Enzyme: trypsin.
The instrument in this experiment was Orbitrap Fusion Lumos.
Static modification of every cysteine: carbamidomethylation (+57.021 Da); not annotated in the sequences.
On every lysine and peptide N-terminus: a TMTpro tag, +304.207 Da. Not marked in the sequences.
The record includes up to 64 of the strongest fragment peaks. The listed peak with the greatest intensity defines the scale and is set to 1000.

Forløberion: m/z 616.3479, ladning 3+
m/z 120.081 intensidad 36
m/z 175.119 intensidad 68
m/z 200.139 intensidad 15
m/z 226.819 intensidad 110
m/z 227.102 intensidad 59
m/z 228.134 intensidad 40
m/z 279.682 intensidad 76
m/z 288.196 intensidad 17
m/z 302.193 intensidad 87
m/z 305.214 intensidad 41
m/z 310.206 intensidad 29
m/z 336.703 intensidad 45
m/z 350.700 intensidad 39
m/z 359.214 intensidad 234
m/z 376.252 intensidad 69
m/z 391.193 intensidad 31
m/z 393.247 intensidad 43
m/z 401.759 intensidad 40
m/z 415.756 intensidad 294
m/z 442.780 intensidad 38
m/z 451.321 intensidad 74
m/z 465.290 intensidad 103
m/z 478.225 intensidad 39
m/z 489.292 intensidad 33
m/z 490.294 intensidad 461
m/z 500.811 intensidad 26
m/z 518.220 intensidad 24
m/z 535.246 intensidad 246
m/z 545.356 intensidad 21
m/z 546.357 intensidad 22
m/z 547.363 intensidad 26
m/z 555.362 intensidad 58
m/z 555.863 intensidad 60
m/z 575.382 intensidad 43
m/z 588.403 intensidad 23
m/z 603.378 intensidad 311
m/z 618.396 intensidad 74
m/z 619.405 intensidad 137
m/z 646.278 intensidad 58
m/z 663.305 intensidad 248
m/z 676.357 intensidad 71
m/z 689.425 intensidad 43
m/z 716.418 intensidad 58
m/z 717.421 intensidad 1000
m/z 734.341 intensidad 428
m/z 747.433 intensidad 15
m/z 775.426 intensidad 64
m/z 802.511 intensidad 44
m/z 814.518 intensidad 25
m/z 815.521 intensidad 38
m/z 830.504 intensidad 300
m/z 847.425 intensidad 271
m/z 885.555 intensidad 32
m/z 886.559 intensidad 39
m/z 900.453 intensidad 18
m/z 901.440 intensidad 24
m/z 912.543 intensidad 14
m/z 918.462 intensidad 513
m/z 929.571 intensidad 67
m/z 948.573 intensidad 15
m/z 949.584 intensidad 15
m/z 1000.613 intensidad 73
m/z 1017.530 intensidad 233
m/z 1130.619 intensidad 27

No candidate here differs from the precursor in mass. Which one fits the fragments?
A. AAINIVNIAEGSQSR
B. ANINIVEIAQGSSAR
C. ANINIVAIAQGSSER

Answer: C (ANINIVAIAQGSSER). How many b and y ions does each candidate match? 7 for A, 10 for B and 17 for C.

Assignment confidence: almost certain, 99%
Peaks accounted for:
m/z 175.12: y1
m/z 391.19: y3
m/z 478.23: y4
m/z 535.25: y5
m/z 663.31: y6
m/z 734.34: y7
m/z 847.43: y8
m/z 918.46: y9
m/z 1017.53: y10
m/z 1130.62: y11
m/z 376.25: b1
m/z 490.29: b2
m/z 603.38: b3
m/z 717.42: b4
m/z 830.50: b5
m/z 929.57: b6
m/z 1000.61: b7
m/z 518.22: y5-NH3
m/z 646.28: y6-NH3
m/z 900.45: y9-H2O
m/z 901.44: y9-NH3
m/z 912.54: b6-NH3
m/z 575.38: a3
m/z 689.43: a4
m/z 802.51: a5
m/z 200.14: int(NI-CO)
m/z 228.13: int(NI)
m/z 305.21: intact tag